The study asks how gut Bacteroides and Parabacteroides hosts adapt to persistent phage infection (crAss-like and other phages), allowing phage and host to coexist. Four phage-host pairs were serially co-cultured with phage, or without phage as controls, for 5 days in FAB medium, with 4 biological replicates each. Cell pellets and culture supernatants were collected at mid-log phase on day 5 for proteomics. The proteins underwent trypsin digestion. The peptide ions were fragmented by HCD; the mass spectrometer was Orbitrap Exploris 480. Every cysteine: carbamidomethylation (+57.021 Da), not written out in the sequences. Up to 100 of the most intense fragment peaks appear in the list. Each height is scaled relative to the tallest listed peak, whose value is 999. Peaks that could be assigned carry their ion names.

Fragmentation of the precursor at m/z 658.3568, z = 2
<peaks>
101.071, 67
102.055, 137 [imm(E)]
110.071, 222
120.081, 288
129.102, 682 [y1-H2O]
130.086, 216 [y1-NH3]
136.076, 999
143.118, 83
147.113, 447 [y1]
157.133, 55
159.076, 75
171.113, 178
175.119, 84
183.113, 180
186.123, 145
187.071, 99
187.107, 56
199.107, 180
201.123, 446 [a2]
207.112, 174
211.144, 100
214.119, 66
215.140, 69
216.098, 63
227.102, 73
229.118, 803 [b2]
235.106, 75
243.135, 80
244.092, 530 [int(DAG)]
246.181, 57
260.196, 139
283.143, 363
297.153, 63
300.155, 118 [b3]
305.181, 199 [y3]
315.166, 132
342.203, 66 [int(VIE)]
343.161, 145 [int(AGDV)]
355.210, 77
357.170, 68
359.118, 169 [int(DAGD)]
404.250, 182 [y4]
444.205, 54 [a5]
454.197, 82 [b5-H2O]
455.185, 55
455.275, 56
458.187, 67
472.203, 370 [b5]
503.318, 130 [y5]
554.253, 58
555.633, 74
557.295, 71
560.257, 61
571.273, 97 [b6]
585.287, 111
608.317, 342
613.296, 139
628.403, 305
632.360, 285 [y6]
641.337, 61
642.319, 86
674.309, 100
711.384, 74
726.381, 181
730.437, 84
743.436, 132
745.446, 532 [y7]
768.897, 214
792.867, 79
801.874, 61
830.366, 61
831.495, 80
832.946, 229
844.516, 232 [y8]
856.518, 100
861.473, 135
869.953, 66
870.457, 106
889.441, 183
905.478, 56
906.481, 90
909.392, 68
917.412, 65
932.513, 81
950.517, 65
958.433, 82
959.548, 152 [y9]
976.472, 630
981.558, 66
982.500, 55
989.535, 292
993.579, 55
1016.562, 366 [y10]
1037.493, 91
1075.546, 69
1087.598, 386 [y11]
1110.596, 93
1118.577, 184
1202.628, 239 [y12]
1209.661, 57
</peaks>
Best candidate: LDAGDVIEVVGTK
Confidence in the match: 0.99
Mods: none
Formula: C57H98N14O21
Calculated monoisotopic mass: 1314.7031 Da
Precursor mass error: -3.1 ppm
Share of listed intensity explained: 42%
Bonds covered: 11 of 12
Protein: Aspartate-alanine antiporter (aspT, A0A3E4I627)
Residues: 356-368
Species: Bacteroides intestinalis
Neutral mass: 1314.699 Da
Looks chimeric with: TPEGAMLEELVK (2+, m/z 658.84): b2 at 199.107; y2 at 246.181; y6 at 730.437; y7 at 861.473; y8 at 932.513; y9 at 989.535; y10 at 1118.577